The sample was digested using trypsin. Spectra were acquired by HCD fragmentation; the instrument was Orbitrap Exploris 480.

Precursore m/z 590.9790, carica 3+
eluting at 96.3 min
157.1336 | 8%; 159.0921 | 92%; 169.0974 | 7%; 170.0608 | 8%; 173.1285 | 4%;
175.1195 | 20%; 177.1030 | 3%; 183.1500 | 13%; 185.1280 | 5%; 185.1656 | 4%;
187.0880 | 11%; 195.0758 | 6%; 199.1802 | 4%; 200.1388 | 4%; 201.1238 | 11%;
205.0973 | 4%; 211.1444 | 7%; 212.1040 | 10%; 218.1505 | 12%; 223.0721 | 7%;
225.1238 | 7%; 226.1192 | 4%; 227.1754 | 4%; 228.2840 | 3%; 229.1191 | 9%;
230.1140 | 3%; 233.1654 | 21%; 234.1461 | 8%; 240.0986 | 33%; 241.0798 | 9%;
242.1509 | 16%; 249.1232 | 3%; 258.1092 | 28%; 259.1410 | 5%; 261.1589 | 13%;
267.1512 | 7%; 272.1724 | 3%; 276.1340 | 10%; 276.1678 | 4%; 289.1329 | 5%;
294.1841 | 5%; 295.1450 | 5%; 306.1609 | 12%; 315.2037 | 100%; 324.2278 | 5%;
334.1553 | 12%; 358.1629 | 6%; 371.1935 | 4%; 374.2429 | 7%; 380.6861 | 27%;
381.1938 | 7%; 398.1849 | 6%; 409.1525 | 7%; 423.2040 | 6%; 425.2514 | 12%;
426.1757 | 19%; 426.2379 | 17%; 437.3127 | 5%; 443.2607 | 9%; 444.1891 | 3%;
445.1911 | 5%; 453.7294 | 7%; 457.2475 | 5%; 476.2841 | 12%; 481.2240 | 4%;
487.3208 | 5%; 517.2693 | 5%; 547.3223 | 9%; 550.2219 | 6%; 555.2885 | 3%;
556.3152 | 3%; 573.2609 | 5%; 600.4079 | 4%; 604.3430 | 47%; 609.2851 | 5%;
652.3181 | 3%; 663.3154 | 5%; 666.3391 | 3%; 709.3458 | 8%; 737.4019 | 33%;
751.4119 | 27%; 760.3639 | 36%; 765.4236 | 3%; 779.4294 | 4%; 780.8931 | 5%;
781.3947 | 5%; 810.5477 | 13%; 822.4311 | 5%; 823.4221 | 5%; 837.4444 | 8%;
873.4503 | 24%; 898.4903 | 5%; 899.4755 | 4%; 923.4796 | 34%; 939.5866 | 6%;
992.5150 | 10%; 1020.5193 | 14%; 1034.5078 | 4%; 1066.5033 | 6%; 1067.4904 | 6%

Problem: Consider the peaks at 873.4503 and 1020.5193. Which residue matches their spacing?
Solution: A gap of 147.0690 fits phenylalanine (F), residue mass 147.0684.

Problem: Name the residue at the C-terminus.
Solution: R = arginine.

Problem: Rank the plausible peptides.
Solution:
#1 PLYRDDIFFGASLTR | 99%

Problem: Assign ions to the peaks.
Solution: 175.1195 is y1; 183.1500 is a2; 211.1444 is b2; 259.1410 is y2-NH3; 276.1340 is int. FGA; 276.1678 is y2; 380.6861 is b6++; 423.2040 is int. FFGA; 476.2841 is y4; 547.3223 is y5; 555.2885 is y10-NH3++; 604.3430 is y6; 751.4119 is y7; 760.3639 is b6; 780.8931 is y13++; 781.3947 is y13++ M+1; 837.4444 is y14++; 873.4503 is b7; 1020.5193 is b8

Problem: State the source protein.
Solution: Major facilitator superfamily (MFS) profile domain-containing protein (101738278, A0A8R2AUR7), residues 385 to 399.